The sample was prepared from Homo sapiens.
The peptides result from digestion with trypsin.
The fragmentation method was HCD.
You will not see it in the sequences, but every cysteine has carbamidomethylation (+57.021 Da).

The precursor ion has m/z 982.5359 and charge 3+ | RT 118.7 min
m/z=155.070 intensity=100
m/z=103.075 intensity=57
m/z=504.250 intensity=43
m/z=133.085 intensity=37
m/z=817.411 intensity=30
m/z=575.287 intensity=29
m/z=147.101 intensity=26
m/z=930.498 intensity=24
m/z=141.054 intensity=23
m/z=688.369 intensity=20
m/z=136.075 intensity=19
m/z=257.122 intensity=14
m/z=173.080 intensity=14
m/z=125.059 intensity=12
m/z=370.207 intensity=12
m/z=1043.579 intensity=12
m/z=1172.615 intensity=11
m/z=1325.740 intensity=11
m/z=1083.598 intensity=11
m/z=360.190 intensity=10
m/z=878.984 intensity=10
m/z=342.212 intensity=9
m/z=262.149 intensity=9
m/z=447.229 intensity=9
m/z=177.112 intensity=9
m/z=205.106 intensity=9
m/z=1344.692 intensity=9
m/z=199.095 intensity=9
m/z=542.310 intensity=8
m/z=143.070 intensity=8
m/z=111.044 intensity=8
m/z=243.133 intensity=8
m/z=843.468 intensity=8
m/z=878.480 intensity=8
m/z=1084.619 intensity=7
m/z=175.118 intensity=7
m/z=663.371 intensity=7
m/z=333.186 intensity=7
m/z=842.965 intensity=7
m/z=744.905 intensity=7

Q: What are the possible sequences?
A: IGAGAPVYLAAVLEYLTAEILELAGNASR [high, 99%]

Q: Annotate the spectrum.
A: 175.12 (y1), 262.15 (y2), 333.19 (y3), 447.23 (y4), 504.25 (y5), 575.29 (y6), 688.37 (y7), 817.41 (y8), 930.50 (y9), 1043.58 (y10), 1172.62 (y11), 370.21 (b5), 1325.74 (b14), 342.21 (a5), 257.12 (internal GAGA), 360.19 (internal PVY), 136.08 (imm. Y)

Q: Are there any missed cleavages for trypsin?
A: No.

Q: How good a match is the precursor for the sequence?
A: Theoretical m/z = 982.5376, thus error = -1.7 ppm.